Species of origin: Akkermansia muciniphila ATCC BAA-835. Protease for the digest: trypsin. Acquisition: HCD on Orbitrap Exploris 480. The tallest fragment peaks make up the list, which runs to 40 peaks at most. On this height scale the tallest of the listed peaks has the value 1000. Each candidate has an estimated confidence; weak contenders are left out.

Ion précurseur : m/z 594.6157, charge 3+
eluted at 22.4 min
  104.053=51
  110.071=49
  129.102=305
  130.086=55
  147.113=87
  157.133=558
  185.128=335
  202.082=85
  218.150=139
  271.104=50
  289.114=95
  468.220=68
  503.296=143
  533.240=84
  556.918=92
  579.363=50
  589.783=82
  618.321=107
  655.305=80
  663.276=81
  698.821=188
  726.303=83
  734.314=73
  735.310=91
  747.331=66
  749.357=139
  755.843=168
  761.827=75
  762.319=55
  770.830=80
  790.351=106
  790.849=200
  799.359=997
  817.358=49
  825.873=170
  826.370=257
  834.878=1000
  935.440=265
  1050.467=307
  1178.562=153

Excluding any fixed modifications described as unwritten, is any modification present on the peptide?
Nope.

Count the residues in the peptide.
Peptide length = 15 residues.

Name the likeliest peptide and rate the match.
IASNSMKDWMDREAK
Confidence: very strong, 99%

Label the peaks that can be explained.
104.053	imm M
129.102	y1-18
130.086	y1-17
147.113	y1
157.133	a2
185.128	b2
202.082	int SN
218.150	y2
271.104	int SNS-18
289.114	int SNS
468.220	y7^2+
503.296	y4
533.240	y13^3+
556.918	y14^3+
589.783	y9^2+
618.321	y5
655.305	y10^2+
698.821	y11^2+
747.331	y12-17^2+
749.357	y6
755.843	y12^2+
790.351	y13-18^2+
790.849	y13-17^2+
799.359	y13^2+
825.873	y14-18^2+
826.370	y14-17^2+
834.878	y14^2+
935.440	y7
1050.467	y8
1178.562	y9